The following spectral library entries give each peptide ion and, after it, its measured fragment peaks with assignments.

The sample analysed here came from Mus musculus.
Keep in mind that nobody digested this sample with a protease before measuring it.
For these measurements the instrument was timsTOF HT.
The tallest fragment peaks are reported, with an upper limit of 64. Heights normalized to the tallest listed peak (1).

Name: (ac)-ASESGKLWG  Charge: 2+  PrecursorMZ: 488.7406
247.168;0.05
262.120;0.04 "y(2)"
304.114;0.11 "int(SES)"
312.121;0.06 "b(3)-H2O"
313.122;0.07
357.166;0.05
358.242;0.05
366.172;0.05
370.690;0.08
381.140;0.08
385.199;0.05
386.198;0.08
386.241;0.25 "int(SGKL)"
392.187;0.05
393.232;0.07
394.713;0.08
402.200;0.07 "int(ESGK)"
405.119;0.04
414.104;0.06
419.233;0.05
423.211;0.18 "y(8)-H2O^2"
437.232;0.05
442.735;0.05
443.268;0.05
450.249;0.06
473.224;0.04
474.183;0.11 "b(5)"
479.733;0.06 "prec-H2O^2"
485.290;0.06 "y(4)-H2O"
498.282;0.06
500.332;0.04
506.304;0.05
513.262;0.05
513.287;0.04
515.290;0.09
544.325;0.19
550.178;0.06
560.321;0.33 "y(5)"
563.814;0.05
572.317;0.40
573.328;0.15
573.361;0.09
602.318;0.12
603.288;0.08
629.347;0.08 "y(6)-H2O"
641.849;0.04
647.356;1.00 "y(6)"
649.348;0.10
678.705;0.05
683.355;0.07
683.374;0.06
684.356;0.08
698.349;0.05 "b(7)-NH3"
715.339;0.04
715.361;0.46 "b(7)"
754.389;0.05
758.389;0.10 "y(7)-H2O"
760.497;0.07
776.391;0.10 "y(7)"
777.396;0.12
780.444;0.05
788.398;0.09
790.396;0.05
863.426;0.25 "y(8)"
Confidence in the match: very strong